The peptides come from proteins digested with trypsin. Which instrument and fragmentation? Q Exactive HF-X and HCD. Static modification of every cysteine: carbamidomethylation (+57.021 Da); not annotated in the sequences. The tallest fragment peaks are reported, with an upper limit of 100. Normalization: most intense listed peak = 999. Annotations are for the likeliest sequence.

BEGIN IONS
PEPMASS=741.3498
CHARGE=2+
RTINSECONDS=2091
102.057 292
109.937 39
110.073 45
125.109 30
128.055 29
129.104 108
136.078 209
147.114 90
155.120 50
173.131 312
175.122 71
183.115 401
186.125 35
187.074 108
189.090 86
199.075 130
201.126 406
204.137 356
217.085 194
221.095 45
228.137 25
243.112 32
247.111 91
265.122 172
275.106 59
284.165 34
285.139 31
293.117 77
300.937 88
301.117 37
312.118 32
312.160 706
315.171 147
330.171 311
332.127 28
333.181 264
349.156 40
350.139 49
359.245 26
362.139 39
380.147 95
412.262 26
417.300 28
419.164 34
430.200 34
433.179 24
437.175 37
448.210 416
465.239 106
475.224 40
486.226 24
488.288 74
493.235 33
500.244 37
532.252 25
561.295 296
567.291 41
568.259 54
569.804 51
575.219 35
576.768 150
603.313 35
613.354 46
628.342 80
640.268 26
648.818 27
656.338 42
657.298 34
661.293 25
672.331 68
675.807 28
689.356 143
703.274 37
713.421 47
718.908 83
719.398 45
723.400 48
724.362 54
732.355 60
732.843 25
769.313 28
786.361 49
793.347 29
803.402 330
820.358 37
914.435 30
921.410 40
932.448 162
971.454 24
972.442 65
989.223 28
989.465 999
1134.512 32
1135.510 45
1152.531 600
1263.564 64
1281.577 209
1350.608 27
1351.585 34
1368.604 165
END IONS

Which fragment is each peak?
147.114 is y1 +K, 204.137 is y2 +G, 333.181 is y3 +E, 448.210 is y4 +D, 561.295 is y5 +L, 689.356 is y6 +Q, 803.402 is y7 +N, 932.448 is y8 +E, 989.465 is y9 +G, 1152.531 is y10 +Y, 576.768 is y10^2, 1281.577 is y11 +E, 1368.604 is y12 +S, 201.126 is b2 +LS, 330.171 is b3 +E, 493.235 is b4 +Y, 793.347 is b7 +GEN, 921.410 is b8 +Q, 129.104 is y1-H2O, 186.125 is y2-H2O, 315.171 is y3-H2O, 430.200 is y4-H2O, 672.331 is y6-NH3, 914.435 is y8-H2O, 971.454 is y9-H2O, 972.442 is y9-NH3, 1134.512 is y10-H2O, 1135.510 is y10-NH3, 568.259 is y10-NH3^2, 1263.564 is y11-H2O, 1350.608 is y12-H2O, 1351.585 is y12-NH3, 675.807 is y12-H2O^2, 183.115 is b2-H2O, 312.160 is b3-H2O, 475.224 is b4-H2O, 532.252 is b5-H2O, 661.293 is b6-H2O, 173.131 is a2, 465.239 is a4, 732.843 is precursor-NH3^2, 187.074 is int(GE), 189.090 is int(SE-CO), 199.075 is int(SE-H2O), 217.085 is int(SE), 221.095 is int(YG), 243.112 is int(NQ), 265.122 is int(EY-CO), 275.106 is int(EY-H2O), 293.117 is int(EY), 301.117 is int(GEN), 332.127 is int(EYG-H2O), 350.139 is int(EYG), 362.139 is int(SEY-H2O), 380.147 is int(SEY), 437.175 is int(SEYG), 486.226 is int(QLDE), 102.057 is Imm-E, 136.078 is Imm-Y

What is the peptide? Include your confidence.
LSEYGENQLDEGK, confident

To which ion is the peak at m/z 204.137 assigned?
m/z 204.137 is y2: the last 2 residues (GK), charge 1+.

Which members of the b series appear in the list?
b2, b3, b4, b7 and b8.

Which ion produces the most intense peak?
The signal at m/z 989.465 corresponds to y9, namely the last 9 residues (GENQLDEGK), charge 1+.